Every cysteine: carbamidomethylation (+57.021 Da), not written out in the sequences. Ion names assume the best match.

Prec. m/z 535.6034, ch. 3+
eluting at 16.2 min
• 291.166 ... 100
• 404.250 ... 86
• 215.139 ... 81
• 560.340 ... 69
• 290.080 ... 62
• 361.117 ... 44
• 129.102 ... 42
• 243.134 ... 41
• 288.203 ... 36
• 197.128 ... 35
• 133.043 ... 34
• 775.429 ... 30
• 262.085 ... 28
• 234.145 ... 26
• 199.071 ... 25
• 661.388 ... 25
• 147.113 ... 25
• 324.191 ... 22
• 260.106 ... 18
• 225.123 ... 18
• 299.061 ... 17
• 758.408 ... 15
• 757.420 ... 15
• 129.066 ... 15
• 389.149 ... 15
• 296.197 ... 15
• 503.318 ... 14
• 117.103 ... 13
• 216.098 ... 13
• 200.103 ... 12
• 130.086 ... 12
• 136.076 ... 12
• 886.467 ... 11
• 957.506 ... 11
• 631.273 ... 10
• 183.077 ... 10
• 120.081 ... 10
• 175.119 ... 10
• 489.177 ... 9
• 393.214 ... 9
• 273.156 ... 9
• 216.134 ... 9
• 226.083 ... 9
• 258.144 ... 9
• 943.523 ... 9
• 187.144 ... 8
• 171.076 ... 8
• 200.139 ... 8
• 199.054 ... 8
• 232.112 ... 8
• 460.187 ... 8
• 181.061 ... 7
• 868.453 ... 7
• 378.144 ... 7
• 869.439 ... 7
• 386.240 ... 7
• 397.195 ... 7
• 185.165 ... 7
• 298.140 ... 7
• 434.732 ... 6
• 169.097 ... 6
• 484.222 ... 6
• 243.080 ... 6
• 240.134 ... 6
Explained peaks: 147.11 (y(1) +K); 234.15 (y(2) +S); 291.17 (y(3) +G); 404.25 (y(4) +I); 503.32 (y(5) +V); 560.34 (y(6) +G); 661.39 (y(7) +T); 775.43 (y(8) +N); 243.13 (b(2) +EL); 631.27 (b(5) +VCE); 129.10 (y(1)-18); 130.09 (y(1)-17); 216.13 (y(2)-18); 273.16 (y(3)-18); 386.24 (y(4)-18); 757.42 (y(8)-18); 758.41 (y(8)-17); 886.47 (y(9)-17); 957.51 (y(10)-17); 225.12 (b(2)-18); 324.19 (b(3)-18); 484.22 (b(4)-18); 215.14 (a(2)); 200.10 (internal AQ); 216.10 (internal NT); 232.11 (internal VC-28); 240.13 (internal TGV-18); 258.14 (internal TGV); 260.11 (internal VC); 262.09 (internal CE-28); 290.08 (internal CE); 361.12 (internal CEA); 389.15 (internal VCE); 460.19 (internal VCEA); 489.18 (internal CEAQ); 133.04 (imm C(cam))
Leading candidate: ELVCEAQNTGVIGSK
Confidence: very strong
Modifications: only the fixed ones | Error: +0.5 ppm | Intensity explained: 74% | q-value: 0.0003 | Precursor neutral mass: 1603.788 Da | Residues whose order the peaks leave open: E1-L2, V3-E5, A6-Q7

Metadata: Digested with trypsin. Fragmentation by HCD; spectra measured on Q Exactive.